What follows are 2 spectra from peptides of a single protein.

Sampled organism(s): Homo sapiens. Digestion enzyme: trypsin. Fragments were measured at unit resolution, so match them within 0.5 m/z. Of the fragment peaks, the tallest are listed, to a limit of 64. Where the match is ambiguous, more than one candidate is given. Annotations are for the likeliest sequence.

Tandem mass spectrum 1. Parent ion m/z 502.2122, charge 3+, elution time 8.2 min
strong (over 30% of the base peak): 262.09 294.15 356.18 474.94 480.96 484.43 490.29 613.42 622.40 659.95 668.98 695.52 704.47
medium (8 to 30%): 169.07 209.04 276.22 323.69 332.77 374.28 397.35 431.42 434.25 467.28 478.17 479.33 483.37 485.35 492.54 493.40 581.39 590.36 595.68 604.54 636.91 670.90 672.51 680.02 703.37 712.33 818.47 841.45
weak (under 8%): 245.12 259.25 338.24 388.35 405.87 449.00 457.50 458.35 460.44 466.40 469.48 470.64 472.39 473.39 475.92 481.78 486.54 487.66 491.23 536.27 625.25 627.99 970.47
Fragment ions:
262.09	y2 +DK
478.17	y4 +TD
625.25	y5 +M[Oxidation]
712.33	y6 +S
841.45	y7 +E
970.47	y8 +E
536.27	y9++ +T
668.98	y12++ +AGH
704.47	y13++ +A
169.07	b2 +PA
434.25	b5 +AGH
332.77	b7++ +TE
397.35	b8++ +E
622.40	b12++
680.02	b13++ +D
245.12	y2-NH3
323.69	b7-H2O++
388.35	b8-H2O++
613.42	b12-H2O++
670.90	b13-H2O++
Best candidate: PAAGHTEESM[Oxidation]TDDK 99%

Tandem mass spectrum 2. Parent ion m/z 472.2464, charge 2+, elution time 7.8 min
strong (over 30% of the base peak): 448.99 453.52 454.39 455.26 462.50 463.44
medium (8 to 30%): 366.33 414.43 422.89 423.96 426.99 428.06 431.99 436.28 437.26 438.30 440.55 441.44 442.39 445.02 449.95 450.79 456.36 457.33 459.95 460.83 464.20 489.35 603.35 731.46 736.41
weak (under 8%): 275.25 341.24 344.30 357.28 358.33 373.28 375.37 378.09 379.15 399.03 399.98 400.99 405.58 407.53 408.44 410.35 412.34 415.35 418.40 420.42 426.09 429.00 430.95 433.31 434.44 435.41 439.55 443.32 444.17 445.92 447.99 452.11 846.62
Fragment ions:
489.35	y5
603.35	y6 +N
731.46	y7 +K
366.33	y7++
341.24	b3 +PDK
437.26	b4-H2O
463.44	prec-H2O++
Best candidate: PDKNPASSK 98%

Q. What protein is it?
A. Proliferation marker protein Ki-67 (MKI67, P46013).